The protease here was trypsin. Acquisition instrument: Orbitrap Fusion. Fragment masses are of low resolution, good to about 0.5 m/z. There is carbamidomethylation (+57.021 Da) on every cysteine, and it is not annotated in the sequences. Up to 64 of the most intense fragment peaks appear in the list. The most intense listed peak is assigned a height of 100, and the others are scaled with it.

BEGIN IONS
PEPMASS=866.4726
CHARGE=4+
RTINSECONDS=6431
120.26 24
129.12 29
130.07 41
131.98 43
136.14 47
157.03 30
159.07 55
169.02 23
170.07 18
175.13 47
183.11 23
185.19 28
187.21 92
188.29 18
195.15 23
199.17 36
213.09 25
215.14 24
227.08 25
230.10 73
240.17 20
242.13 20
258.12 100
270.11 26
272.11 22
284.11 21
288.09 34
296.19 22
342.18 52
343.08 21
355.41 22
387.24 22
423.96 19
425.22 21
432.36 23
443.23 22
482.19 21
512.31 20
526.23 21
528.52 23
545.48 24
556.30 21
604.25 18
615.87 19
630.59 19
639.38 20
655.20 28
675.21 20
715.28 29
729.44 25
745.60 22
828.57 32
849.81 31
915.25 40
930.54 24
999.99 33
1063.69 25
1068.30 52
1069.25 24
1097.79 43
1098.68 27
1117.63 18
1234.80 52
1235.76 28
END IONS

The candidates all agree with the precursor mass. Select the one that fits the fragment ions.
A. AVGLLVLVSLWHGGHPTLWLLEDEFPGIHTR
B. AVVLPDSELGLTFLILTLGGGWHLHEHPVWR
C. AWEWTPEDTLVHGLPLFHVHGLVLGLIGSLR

Answer: C, AWEWTPEDTLVHGLPLFHVHGLVLGLIGSLR.

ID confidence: confident, 99%
What each peak is: 175.13: y1 | 288.09: y2 | 432.36: y4 | 545.48: y5 | 828.57: y8 | 1097.79: y11 | 1234.80: y12 | 999.99: y19++ | 1068.30: y20++ | 1117.63: y21++ | 745.60: y21+++ | 258.12: b2 | 387.24: b3 | 157.03: y1-H2O | 270.11: y2-H2O | 240.17: b2-H2O | 230.10: a2 | 159.07: immonium W | 1098.68: y11 iso1 | 1235.76: y12 iso1